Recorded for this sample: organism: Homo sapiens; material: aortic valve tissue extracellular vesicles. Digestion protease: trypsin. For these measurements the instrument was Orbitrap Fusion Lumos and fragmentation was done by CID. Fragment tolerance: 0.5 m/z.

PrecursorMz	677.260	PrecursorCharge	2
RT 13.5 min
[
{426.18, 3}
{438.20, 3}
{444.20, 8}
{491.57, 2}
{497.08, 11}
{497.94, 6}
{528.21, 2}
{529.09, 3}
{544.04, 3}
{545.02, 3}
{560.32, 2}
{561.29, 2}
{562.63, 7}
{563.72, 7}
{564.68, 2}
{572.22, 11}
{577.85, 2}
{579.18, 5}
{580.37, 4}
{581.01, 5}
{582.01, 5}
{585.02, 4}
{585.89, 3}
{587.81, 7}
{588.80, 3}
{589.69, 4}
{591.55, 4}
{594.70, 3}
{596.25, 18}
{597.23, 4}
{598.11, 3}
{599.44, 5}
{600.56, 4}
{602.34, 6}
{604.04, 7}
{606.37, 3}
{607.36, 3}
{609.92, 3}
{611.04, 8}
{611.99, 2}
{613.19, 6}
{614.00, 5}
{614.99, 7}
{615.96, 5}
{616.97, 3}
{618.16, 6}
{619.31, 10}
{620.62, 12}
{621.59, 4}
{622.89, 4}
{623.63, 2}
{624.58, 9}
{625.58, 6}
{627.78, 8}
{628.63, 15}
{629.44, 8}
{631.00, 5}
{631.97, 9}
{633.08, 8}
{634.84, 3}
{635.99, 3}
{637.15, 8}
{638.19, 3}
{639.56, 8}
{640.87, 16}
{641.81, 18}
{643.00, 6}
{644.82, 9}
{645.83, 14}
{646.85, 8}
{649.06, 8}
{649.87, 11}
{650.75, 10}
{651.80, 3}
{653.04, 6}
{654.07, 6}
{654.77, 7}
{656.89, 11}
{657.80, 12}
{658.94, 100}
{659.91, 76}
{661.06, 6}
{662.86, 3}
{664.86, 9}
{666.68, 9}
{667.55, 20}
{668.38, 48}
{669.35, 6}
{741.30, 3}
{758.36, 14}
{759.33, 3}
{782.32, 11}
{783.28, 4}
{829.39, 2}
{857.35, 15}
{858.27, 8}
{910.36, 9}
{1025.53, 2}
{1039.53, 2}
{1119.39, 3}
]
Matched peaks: {"y4": 497.08, "y5 +V": 596.25, "y7 +GE": 782.32, "y8 +Q": 910.36, "b4": 444.20, "b5 +Q": 572.22, "b7 +GE": 758.36, "b8 +V": 857.35, "b10 +DM(+15.99)": 1119.39, "b4-H2O": 426.18, "b7-NH3": 741.30, "parent-H2O^2": 668.38, "y5 M+1": 597.23, "b7 M+1": 759.33, "y7 M+1": 783.28, "b8 M+1": 858.27}
Proposed peptide: ENAEQGEVDM(+15.99)ES
Probability: 0.99
Lower-ranked matches: n/a
Chemical formula: C51H80N14O27S
Monoisotopic mass: 1352.5038 Da
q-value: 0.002
Termini: one end was not made by the enzyme